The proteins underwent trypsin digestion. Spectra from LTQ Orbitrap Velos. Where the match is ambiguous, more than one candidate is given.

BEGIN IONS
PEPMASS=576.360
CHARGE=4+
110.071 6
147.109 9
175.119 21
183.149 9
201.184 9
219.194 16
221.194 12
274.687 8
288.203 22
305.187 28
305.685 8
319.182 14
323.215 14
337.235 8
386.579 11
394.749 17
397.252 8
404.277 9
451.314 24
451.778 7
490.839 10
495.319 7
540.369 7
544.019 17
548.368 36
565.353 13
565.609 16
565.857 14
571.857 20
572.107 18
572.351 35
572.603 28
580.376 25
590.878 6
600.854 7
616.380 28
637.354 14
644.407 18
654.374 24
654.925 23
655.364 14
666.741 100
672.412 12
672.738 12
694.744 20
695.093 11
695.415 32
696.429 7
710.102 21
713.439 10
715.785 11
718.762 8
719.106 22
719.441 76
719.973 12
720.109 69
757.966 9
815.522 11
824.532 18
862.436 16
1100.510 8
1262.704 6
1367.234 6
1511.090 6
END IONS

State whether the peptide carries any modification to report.
Yes; an iTRAQ 8-plex tag on the N-terminus and an iTRAQ 8-plex tag on K11.

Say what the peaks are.
175.119 y1; 288.203 y2; 495.319 y6++; 580.376 y8++; 644.407 y9++; 757.966 y11++; 404.277 b1; 337.235 b3++; 394.749 b4++; 451.778 b5++; 572.351 b7++; 600.854 b8++; 616.380 b11+++; 672.412 b13+++; 710.102 b14+++; 571.857 precursor-H2O++++; 572.107 precursor-NH3++++

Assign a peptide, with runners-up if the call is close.
[iTRAQ8plex]-VLRDNIQGITK[iTRAQ8plex]PAIR - almost certain

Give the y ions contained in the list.
y1, y2, y6, y8, y9 and y11.

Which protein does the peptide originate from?
Histone H4 (PTTT1_LOCUS53999, A0A8J9SHW5), residues 22 to 36.